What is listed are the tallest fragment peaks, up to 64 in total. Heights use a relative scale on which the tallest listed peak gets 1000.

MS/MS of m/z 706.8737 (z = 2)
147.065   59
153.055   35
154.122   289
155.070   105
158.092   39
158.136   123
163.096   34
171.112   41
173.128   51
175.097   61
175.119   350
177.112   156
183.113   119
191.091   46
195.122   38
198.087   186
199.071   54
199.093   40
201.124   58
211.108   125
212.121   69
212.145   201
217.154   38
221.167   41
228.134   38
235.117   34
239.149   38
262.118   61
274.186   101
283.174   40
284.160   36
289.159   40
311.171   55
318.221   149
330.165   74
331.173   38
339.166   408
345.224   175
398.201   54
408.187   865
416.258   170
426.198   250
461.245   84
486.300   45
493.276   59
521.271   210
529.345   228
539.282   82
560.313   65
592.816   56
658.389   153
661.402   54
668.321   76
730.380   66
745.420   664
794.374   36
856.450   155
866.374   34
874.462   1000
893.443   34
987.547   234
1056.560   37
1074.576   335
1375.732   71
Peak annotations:
- y8, 874.46
- b4-H2O, 408.19
- y7, 745.42
- b3, 339.17
- y1, 175.12
- y10, 1074.58
- b4, 426.20
- y9, 987.55
- y5, 529.35
- b5-H2O, 521.27
- y3, 345.22
- y4, 416.26
- y8-H2O, 856.45
- y6, 658.39
- b2, 211.11
- a2, 183.11
- y2, 274.19
- b5, 539.28
- b6, 668.32
- int(SLE), 330.17
- int(SL), 201.12
- y11-H2O++, 592.82
- a3, 311.17
- a4, 398.20
- int(SL-CO), 173.13
- int(AV), 171.11
- y1-NH3, 158.09
- int(VQ), 228.13
- y10-H2O, 1056.56
Top candidate: (pyro)-QVQSLESELAAVR
Assignment confidence: 99%
Mods: cyclisation to pyroglutamate on the N-terminus | Formula: C60H101N17O22 | Precursor mass error: +1.5 ppm | Intensity explained: 71% | Bond coverage: 11 of 12 | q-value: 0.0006 | Species: Chlamydomonas reinhardtii | Neutral mass: 1411.733 Da | Stretches of unproven order: Q1-V2

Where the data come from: Source species: Chlamydomonas reinhardtii. Sample conditions: material: cells; extract: N-terminal peptides enriched by strong cation exchange; mix: wild type (light label) and metacaspase mutant (heavy label). Peptides were produced with trypsin as the protease. Instrument: Q Exactive HF, HCD.